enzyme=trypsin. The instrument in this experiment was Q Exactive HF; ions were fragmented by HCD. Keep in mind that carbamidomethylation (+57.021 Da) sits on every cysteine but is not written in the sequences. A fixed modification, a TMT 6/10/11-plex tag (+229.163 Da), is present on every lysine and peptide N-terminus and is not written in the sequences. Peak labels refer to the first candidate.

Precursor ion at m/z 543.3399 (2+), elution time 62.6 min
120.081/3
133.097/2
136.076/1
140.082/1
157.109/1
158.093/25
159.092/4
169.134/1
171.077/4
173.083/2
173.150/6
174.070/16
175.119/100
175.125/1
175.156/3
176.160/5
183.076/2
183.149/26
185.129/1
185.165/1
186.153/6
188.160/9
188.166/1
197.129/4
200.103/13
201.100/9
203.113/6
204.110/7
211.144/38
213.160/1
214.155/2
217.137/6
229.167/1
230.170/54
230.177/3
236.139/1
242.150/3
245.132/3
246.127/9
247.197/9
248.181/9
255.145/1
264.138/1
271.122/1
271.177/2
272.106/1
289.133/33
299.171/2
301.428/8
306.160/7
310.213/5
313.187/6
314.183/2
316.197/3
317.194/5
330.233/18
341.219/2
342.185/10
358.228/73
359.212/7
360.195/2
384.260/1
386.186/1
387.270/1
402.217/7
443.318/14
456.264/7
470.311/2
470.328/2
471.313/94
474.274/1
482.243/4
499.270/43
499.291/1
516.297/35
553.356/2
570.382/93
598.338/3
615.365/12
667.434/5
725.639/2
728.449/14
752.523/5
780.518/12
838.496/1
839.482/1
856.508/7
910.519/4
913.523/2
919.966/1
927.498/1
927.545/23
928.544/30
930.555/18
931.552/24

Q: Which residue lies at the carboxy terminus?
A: R = arginine.

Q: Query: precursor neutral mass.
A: With 1.00728 as the proton mass, (m/z − 1.00728) × 2 = 1084.665 Da.

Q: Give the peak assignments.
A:
m/z 157.109: y1-H2O
m/z 158.093: y1-NH3
m/z 169.134: int. VP-CO
m/z 175.119: y1
m/z 183.149: int. PL-CO
m/z 185.165: int. LV-CO
m/z 197.129: int. VP
m/z 211.144: int. PL
m/z 213.160: int. LV
m/z 217.137: int. LM-CO
m/z 230.170: cleaved tag
m/z 245.132: int. LM
m/z 289.133: y2-NH3
m/z 306.160: y2
m/z 310.213: int. LVP
m/z 330.233: a1
m/z 342.185: int. PLM
m/z 358.228: b1
m/z 402.217: y3-NH3
m/z 443.318: a2
m/z 471.313: b2
m/z 499.270: y4-NH3
m/z 516.297: y4
m/z 553.356: b3-NH3
m/z 570.382: b3
m/z 598.338: y5-NH3
m/z 615.365: y5
m/z 667.434: b4
m/z 728.449: y6
m/z 752.523: a5
m/z 780.518: b5

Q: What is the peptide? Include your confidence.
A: QLVPLMR, 0.99